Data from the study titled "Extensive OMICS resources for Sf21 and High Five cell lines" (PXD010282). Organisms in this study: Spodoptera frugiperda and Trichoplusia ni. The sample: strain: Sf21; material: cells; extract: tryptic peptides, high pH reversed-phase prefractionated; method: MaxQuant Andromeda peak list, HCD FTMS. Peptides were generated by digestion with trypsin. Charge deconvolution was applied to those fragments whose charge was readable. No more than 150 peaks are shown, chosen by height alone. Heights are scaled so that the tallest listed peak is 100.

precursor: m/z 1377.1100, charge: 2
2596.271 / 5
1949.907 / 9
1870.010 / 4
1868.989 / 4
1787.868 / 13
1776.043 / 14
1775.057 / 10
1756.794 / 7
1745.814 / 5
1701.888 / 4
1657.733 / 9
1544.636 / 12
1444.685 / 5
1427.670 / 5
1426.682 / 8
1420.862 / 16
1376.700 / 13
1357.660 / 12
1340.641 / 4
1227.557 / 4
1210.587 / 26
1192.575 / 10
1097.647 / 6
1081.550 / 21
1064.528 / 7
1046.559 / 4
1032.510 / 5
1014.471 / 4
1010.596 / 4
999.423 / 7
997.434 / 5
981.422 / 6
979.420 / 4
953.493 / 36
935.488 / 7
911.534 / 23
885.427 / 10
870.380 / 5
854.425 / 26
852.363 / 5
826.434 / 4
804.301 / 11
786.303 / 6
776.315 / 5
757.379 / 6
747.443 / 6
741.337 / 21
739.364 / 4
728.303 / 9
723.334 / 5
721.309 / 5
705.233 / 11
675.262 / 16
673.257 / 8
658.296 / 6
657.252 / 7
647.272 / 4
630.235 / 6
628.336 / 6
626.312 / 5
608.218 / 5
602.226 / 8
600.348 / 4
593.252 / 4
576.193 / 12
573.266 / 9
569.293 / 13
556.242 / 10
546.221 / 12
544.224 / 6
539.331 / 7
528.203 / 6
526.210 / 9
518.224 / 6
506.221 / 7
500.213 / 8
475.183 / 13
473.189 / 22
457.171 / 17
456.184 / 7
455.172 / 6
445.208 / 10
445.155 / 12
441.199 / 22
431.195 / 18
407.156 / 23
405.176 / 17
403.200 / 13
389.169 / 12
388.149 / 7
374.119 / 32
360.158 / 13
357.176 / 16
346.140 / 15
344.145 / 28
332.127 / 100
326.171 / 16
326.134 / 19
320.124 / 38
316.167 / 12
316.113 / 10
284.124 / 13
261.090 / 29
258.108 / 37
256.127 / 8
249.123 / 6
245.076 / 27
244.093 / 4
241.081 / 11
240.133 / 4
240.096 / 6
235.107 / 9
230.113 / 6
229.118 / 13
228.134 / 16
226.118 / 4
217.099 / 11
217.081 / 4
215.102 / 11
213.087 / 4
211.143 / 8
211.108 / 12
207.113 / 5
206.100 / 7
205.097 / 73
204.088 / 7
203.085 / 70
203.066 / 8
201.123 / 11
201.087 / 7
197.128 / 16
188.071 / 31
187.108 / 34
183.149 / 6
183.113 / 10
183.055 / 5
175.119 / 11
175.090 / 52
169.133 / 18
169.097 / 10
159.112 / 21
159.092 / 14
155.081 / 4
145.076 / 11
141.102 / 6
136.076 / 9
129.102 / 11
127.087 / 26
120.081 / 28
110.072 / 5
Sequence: AMEVDEEPVEDKGDIVQEFSVSDW (99%)
Modifications: none
Chemical formula: C119H177N27O46S
Mass error: -0.3 ppm
Intensity explained: 41%
Precursor neutral mass: 2752.205 Da
Stretches of unproven order: A1-M2, P8-D14, Q17-F19
Fragment ions:
205.097: y1
320.124: y2
407.156: y3
506.221: y4
593.252: y5
1949.907: y17
203.085: b2
332.127: b3
431.195: b4
546.221: b5
675.262: b6
804.301: b7
1544.636: b14
1657.733: b15
1756.794: b16
979.420: y8-H2O
657.252: b6-H2O
786.303: b7-H2O
870.380: b16-NH3²⁺
175.090: a2
403.200: a4
518.224: a5
647.272: a6
776.315: a7
326.134: internal-EVD-H2O
326.171: internal-EPV
344.145: internal-EVD
357.176: internal-VQE
360.158: internal-MEV
374.119: internal-DEE
389.169: internal-SVSD
405.176: internal-QEF
441.199: internal-PVED
473.189: internal-EVDE
475.183: internal-MEVD
569.293: internal-PVEDK
626.312: internal-PVEDKG
120.081: immonium F
159.092: immonium W
204.088: b2 iso1
206.100: y1 iso1